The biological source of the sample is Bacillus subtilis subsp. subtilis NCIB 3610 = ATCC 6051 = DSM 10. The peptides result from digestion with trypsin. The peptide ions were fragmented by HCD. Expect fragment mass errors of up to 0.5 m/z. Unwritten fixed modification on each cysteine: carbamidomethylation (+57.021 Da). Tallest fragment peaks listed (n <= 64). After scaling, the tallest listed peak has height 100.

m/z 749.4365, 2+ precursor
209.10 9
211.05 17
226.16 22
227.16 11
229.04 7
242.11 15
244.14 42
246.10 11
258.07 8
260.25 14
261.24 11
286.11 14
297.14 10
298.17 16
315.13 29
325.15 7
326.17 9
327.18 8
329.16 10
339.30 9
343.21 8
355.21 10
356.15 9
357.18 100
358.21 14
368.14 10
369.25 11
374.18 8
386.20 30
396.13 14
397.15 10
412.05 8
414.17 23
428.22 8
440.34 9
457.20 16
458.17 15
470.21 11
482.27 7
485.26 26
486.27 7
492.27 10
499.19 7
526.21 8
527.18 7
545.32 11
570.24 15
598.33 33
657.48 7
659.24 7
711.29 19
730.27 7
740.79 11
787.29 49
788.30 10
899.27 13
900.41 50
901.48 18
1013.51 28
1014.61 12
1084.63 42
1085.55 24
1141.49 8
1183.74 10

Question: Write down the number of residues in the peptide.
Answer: 15 amino acid residues.

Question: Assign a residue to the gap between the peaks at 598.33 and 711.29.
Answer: The gap is 112.96, which matches leucine or isoleucine (L/I), residue mass 113.08.

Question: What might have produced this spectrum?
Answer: KDAVAIIGANSTPLK (confident)

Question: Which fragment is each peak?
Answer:
* 357.18 = y3
* 900.41 = y9
* 787.29 = y8
* 1084.63 = y11
* 244.14 = b2
* 598.33 = b6
* 386.20 = a4
* 315.13 = b3
* 1013.51 = y10
* 485.26 = b5
* 1085.55 = y11 isotope
* 414.17 = b4
* 226.16 = b2-H2O
* 711.29 = b7
* 901.48 = y9 isotope
* 457.20 = a5
* 298.17 = b3-NH3
* 570.24 = a6
* 242.11 = y2-H2O
* 396.13 = b4-H2O
* 260.25 = y2
* 358.21 = y3 isotope
* 1014.61 = y10 isotope
* 545.32 = y5
* 297.14 = b3-H2O
* 788.30 = y8 isotope
* 1183.74 = y12
* 1141.49 = b12
* 659.24 = y6
* 730.27 = y7
* 486.27 = b5 isotope

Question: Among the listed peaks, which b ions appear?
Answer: b2, b3, b4, b5, b6, b7 and b12.

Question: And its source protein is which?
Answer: NADH dehydrogenase-like protein YjlD (yjlD, P80861), residues 351 to 365.

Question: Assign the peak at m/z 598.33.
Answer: The peak at m/z 598.33 is the ion b6, which here means the first 6 residues (KDAVAI), charge 1+.